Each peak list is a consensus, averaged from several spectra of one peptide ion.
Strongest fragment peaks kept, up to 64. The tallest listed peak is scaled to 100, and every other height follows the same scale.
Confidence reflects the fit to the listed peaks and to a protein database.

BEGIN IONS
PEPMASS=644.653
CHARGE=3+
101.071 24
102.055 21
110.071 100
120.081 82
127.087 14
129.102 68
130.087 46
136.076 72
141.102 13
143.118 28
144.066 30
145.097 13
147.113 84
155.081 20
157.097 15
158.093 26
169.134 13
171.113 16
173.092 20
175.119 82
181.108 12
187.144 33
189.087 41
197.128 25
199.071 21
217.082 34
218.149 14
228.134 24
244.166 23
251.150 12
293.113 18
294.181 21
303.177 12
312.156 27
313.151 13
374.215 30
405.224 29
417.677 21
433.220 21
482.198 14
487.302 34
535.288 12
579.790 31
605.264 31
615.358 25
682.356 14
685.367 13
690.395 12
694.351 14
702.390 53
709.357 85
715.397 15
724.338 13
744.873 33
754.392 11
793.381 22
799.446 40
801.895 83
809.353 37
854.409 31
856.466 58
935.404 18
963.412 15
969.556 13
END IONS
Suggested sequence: DTINAPAEELGPSQLAQR, carrying a sodium ion in place of a proton (+21.982 Da) at an undetermined site (high)
Protein: Peptidase B (pepB, P37095)
Location: 112-129
Organism: Escherichia coli
Fragment assignments: imm(Q) (101.071); imm(E) (102.055); y1-NH3 (158.093); y1 (175.119); a2 (189.087); b2-H2O (199.071); b2 (217.082); y2 (303.177); b3-H2O (312.156); PSQ internal (313.151); y3 (374.215); y4 (487.302); y5 (615.358); y6-NH3 (685.367); y6 (702.390); y13^2+ (709.357); y14^2+ (744.873); y15-NH3^2+ (793.381); y7 (799.446); y15^2+ (801.895); y8 (856.466); a9 (935.404); b9 (963.412); y9 (969.556)

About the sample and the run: The analysed material came from Escherichia coli. Fragmentation by HCD.